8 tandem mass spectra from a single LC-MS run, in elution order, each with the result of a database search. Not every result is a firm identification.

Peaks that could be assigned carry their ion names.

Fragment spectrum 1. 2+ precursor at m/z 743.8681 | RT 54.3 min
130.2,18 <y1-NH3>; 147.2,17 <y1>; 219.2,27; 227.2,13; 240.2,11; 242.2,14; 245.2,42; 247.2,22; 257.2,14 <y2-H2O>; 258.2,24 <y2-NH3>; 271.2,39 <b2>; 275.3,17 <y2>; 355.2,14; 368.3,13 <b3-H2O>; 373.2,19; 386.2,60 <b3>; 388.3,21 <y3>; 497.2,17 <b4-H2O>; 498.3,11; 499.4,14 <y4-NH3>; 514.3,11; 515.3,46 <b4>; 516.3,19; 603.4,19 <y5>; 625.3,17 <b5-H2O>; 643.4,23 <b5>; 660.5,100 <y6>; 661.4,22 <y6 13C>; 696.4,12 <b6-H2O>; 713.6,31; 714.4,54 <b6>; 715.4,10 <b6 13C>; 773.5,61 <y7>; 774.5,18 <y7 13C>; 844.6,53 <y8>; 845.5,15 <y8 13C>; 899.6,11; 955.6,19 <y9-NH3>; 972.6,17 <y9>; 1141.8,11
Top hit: [Formyl]-IEDEQALGSQLQK
P(correct): 0.90
Calculated mass: 1485.7311 Da

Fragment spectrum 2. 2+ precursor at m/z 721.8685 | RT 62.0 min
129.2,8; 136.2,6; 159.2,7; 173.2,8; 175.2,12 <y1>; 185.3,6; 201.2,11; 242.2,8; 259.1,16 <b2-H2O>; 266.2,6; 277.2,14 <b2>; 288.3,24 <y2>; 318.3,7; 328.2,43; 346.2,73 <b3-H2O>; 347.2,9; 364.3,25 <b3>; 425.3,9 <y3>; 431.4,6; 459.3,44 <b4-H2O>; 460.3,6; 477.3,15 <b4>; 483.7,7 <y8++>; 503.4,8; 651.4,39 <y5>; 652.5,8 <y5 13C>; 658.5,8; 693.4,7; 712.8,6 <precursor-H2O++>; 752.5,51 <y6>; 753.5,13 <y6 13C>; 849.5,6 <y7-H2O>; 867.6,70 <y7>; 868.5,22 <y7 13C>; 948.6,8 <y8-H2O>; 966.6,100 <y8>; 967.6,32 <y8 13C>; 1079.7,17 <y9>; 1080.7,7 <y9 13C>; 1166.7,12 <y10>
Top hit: [Formyl]-FTSIVDTPEHLR
P(correct): 0.80
Could also be: FT[Formyl]SIVDTPEHLR [0.05]
Same sequence; the site is what is uncertain.

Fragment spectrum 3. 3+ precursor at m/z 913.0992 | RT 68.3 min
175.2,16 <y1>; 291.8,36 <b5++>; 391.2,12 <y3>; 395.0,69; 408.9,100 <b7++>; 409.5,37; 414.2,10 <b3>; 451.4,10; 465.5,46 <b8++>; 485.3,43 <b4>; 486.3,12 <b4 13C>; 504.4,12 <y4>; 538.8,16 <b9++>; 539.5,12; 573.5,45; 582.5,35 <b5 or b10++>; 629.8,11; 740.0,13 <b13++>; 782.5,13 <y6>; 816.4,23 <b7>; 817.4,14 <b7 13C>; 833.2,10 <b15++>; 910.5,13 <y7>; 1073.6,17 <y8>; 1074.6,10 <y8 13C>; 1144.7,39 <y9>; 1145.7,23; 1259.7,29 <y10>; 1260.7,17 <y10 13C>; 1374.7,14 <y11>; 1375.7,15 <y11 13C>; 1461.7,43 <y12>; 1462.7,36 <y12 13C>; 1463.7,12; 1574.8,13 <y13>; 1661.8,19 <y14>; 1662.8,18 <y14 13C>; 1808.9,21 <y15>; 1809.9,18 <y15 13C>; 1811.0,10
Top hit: RQEAPPHIFSISDN[Deamidated]AYQFMLTDR
P(correct): 0.90
Calculated mass: 2736.2966 Da

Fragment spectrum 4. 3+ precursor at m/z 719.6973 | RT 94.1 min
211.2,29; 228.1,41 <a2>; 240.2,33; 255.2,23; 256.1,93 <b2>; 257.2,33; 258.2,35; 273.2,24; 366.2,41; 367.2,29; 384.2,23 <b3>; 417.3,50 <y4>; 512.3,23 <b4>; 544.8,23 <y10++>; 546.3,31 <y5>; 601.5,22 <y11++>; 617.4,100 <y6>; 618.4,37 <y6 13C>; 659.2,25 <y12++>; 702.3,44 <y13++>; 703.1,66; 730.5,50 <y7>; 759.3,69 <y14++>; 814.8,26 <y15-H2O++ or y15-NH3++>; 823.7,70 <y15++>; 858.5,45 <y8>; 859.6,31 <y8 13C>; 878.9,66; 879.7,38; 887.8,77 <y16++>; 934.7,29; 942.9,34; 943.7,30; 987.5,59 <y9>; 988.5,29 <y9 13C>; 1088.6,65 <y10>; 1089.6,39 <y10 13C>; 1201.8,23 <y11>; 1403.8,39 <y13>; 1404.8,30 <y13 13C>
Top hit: [Formyl]-NLQQEISDLTEQIAEGGKR
P(correct): 0.85
Calculated mass: 2156.0709 Da

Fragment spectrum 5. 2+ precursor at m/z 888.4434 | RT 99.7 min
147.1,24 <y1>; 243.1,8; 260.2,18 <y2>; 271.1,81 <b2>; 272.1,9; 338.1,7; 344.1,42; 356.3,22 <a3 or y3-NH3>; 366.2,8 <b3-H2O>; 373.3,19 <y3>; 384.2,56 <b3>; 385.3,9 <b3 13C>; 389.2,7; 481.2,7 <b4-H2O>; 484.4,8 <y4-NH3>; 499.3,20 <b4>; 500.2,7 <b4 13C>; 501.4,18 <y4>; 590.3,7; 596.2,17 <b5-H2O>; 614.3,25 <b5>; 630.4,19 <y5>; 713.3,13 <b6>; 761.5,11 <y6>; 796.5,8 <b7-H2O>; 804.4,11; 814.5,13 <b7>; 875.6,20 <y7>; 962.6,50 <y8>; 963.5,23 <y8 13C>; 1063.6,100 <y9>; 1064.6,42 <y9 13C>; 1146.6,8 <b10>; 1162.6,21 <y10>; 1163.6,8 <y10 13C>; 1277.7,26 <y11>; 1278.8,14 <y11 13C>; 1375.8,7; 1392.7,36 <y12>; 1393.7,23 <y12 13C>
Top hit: [Formyl]-LELDDVTSNMEQIIK
P(correct): 0.85
Calculated mass: 1774.8659 Da

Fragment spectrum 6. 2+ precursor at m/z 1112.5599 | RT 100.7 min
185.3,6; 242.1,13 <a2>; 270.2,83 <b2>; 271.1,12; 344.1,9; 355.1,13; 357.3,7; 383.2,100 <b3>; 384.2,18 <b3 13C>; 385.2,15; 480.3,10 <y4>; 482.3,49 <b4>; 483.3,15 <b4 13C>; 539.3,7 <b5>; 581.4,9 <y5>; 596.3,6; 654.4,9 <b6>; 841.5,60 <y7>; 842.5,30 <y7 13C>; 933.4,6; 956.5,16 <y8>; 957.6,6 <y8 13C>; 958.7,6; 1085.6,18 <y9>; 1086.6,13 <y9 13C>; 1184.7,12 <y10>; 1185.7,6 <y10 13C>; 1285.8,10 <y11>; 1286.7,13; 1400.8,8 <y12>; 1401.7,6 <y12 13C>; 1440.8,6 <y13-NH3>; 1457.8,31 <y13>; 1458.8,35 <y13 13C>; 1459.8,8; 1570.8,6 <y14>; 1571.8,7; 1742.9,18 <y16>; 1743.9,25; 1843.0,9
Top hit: [Formyl]-QILVGDIGDTVEDPYTSFVK
P(correct): 0.90
Calculated mass: 2223.0947 Da

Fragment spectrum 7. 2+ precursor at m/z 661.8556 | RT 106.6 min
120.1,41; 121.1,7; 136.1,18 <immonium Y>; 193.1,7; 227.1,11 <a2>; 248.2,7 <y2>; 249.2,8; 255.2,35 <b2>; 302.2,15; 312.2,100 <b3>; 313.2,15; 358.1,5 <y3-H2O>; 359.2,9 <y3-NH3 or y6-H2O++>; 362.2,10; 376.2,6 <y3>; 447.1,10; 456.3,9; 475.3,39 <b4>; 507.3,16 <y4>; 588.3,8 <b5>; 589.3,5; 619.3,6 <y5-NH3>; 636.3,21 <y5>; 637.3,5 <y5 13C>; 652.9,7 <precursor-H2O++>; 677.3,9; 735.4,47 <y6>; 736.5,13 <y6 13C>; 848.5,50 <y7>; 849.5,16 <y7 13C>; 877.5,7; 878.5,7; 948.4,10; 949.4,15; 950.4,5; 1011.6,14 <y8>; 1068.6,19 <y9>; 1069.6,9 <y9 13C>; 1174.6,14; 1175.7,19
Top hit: [Formyl]-ILGYIVEMQTK
P(correct): 0.90
Calculated mass: 1321.6952 Da

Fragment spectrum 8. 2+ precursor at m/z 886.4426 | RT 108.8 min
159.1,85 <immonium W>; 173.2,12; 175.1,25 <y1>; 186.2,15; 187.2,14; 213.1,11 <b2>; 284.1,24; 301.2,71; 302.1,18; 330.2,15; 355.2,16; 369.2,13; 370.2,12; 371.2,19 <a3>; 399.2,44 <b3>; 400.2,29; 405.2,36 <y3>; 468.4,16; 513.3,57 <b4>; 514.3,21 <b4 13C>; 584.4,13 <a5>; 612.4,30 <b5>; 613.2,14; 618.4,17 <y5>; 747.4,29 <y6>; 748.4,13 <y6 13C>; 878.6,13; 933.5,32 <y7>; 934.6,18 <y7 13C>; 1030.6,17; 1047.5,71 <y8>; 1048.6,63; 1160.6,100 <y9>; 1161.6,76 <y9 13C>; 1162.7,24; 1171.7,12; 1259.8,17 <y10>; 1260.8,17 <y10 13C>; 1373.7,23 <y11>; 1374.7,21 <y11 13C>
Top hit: [Formyl]-AIWNVINWENVTER
P(correct): 0.85
Calculated mass: 1770.8689 Da

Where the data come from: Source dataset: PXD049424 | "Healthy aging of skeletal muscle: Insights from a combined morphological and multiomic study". Sample: Homo sapiens. Protease used: trypsin. These are HCD spectra acquired on Orbitrap Fusion Lumos. Fragment masses are of low resolution, good to about 0.5 m/z.